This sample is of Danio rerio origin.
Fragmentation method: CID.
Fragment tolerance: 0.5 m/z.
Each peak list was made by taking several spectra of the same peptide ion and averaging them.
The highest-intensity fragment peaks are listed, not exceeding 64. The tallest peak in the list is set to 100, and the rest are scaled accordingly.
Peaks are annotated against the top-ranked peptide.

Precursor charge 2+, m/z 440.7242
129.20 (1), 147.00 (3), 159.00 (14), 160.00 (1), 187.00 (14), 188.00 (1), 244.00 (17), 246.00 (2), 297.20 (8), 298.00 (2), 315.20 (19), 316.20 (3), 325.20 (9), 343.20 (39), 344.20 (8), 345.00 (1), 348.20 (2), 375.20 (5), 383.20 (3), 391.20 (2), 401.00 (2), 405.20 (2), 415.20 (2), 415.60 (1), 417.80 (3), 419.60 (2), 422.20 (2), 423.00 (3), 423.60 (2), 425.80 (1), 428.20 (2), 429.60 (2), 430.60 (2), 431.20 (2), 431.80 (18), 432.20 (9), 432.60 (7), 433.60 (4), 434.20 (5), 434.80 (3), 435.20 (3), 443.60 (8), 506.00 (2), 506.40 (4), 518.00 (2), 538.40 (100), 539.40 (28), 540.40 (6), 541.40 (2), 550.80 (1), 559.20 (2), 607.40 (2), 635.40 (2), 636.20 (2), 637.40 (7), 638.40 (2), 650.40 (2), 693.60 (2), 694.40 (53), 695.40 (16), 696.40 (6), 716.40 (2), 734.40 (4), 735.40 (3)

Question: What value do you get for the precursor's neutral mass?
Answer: Evaluating 2 × (m/z − 1.00728) gives 879.434 Da.

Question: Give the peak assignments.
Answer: y1 = 147.00, y3 = 375.20, y4 = 538.40, y5 = 637.40, y6 = 694.40, b2 = 187.00, b3 = 244.00, b4 = 343.20, b5 = 506.40, b6 = 635.40, b7 = 734.40, b4-H2O = 325.20, b7-H2O = 716.40, a2 = 159.00, a4 = 315.20, prec-H2O++ = 431.80, y4 13C = 539.40, y5 13C = 638.40, y6 13C = 695.40, b7 13C = 735.40

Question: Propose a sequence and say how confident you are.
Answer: DAGVYEVK
How sure: near certain, 99%
Runners-up: none

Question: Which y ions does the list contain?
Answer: y1, y3, y4, y5 and y6.

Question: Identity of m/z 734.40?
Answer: m/z 734.40, ion b7, the first 7 residues (DAGVYEV), charge 1+.